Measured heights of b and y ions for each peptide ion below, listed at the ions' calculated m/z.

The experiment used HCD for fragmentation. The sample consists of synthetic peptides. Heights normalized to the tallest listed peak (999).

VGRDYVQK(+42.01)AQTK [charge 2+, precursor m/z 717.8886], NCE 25
[1187.617, 999] [b(10)]
[248.160, 849] [y(2)]
[988.521, 799] [b(8)]
[1059.558, 689] [b(9)]
[447.256, 589] [y(4)]
[690.357, 509] [b(6)]
[644.836, 490] [b(11)^2]
[428.225, 470] [b(4)]
[1288.664, 450] [b(11)]
[530.283, 380] [b(9)^2]
[147.113, 370] [y(1)]
[617.362, 350] [y(5)]
[494.764, 220] [b(8)^2]
[818.416, 220] [b(7)]
[376.219, 200] [y(3)]
[1007.552, 170] [y(8)]
[745.420, 150] [y(6)]
[1122.579, 120] [y(9)]

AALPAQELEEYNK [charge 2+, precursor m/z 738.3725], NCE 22
[610.793, 999] [y(10)^2]
[667.335, 210] [y(11)^2]
[1220.579, 210] [y(10)]
[256.166, 100] [b(3)]
[924.431, 30] [y(7)]
[1052.490, 30] [y(8)]
[143.081, 20] [b(2)]
[261.156, 20] [y(2)]
[553.262, 20] [y(4)]
[682.304, 20] [y(5)]
[795.388, 20] [y(6)]
[1123.527, 20] [y(9)]
[424.219, 10] [y(3)]
[552.314, 10] [b(6)]
[681.357, 10] [b(7)]

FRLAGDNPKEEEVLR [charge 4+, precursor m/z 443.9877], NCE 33
[288.203, 999] [y(2)]
[774.389, 749] [b(7)]
[660.346, 569] [b(6)]
[387.271, 559] [y(3)]
[175.119, 430] [y(1)]
[500.272, 420] [b(9)^2]
[304.177, 250] [b(2)]
[545.319, 250] [b(5)]
[417.261, 220] [b(3)]
[516.314, 180] [y(4)]
[488.298, 160] [b(4)]
[629.315, 140] [b(11)^2]
[645.357, 140] [y(5)]
[564.793, 130] [b(10)^2]
[451.751, 110] [y(7)^2]
[330.677, 100] [b(6)^2]
[902.494, 90] [y(7)]
[643.323, 80] [y(11)^2]
[436.225, 70] [b(8)^2]
[693.836, 60] [b(12)^2]
[557.299, 50] [y(9)^2]
[194.139, 40] [y(3)^2]
[871.442, 40] [b(8)]
[999.537, 40] [b(9)]
[333.851, 30] [b(9)^3]
[387.698, 30] [b(7)^2]
[244.653, 20] [b(4)^2]

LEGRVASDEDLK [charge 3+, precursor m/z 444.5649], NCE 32
[609.802, 999] [y(11)^2]
[260.197, 769] [y(2)]
[545.280, 639] [y(10)^2]
[147.113, 430] [y(1)]
[1072.491, 160] [b(10)]
[504.266, 140] [y(4)]
[243.134, 90] [b(2)]
[706.325, 70] [y(6)]
[375.224, 60] [y(3)]
[619.293, 40] [y(5)]
[626.362, 40] [b(6)]
[777.362, 40] [y(7)]
[828.421, 40] [b(8)]
[876.431, 30] [y(8)]
[456.257, 20] [b(4)]
[555.325, 10] [b(5)]

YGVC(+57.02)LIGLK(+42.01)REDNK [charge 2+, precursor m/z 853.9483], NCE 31
[1001.537, 999] [y(8)]
[1114.621, 539] [y(9)]
[261.156, 240] [y(2)]
[1446.741, 240] [b(12)]
[694.372, 230] [y(11)^2]
[1227.706, 230] [y(10)]
[593.275, 170] [b(5)]
[831.432, 170] [y(6)]
[772.417, 160] [y(13)^2]
[480.191, 140] [b(4)]
[661.326, 90] [y(5)]
[1387.736, 80] [y(11)]
[221.092, 70] [b(2)]
[944.516, 70] [y(7)]
[147.113, 60] [y(1)]
[320.160, 60] [b(3)]
[743.906, 60] [y(12)^2]

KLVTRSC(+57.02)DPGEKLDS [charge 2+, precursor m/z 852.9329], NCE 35
[960.493, 999] [b(8)]
[745.373, 350] [y(7)]
[800.412, 230] [b(14)^2]
[742.898, 210] [b(13)^2]
[686.356, 190] [b(12)^2]
[1243.610, 160] [b(11)]
[622.309, 150] [b(11)^2]
[462.256, 110] [y(4)]
[1114.567, 40] [b(10)]
[598.404, 30] [b(5)]
[242.186, 20] [b(2)]
[341.255, 20] [b(3)]
[480.750, 20] [b(8)^2]
[557.787, 20] [b(10)^2]
[648.320, 20] [y(6)]
[845.466, 20] [b(7)]
[591.298, 10] [y(5)]
[788.885, 10] [y(14)^2]
[1364.611, 10] [y(12)]
[1371.705, 10] [b(12)]

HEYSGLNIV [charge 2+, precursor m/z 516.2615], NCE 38
[574.226, 999] [b(5)]
[801.353, 989] [b(7)]
[267.109, 949] [b(2)]
[687.310, 759] [b(6)]
[118.086, 709] [y(1)]
[430.172, 410] [b(3)]
[231.170, 110] [y(2)]
[517.204, 110] [b(4)]